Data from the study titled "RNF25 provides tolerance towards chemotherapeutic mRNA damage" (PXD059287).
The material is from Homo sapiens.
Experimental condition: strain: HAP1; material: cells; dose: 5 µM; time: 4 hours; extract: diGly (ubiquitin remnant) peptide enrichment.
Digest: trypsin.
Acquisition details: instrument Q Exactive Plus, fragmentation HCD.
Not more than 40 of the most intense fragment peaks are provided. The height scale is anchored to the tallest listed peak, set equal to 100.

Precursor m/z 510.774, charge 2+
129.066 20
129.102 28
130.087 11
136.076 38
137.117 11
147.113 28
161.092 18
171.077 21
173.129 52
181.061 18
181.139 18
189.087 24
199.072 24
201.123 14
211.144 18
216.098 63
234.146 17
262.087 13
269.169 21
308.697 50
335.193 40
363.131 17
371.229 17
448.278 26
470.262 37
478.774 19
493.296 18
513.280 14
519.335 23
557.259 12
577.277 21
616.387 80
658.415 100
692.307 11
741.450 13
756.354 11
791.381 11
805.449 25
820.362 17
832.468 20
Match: TNM[+15.9949]PIITSK
Certainty: 99%
Calculated mass: 1019.5321 Da
Matched intensity: 40%
Backbone bonds with an ion: 6 of 8
Protein: tRNA-splicing endonuclease subunit Sen2 (TSEN2, Q8NCE0)
Position in protein: 94-102
Precursor neutral mass: 1019.533 Da
Annotated peaks: y1-H2O+ = 129.102, y1-NH3+ = 130.087, y1+ = 147.113, b2-NH3+ = 199.072, b2+ = 216.098, y2+ = 234.146, y3+ = 335.193, b3+ = 363.131, y4+ = 448.278, p-CH4SO++ = 478.774, y6+ = 658.415, y7-CH4SO+ = 741.450, y7+ = 805.449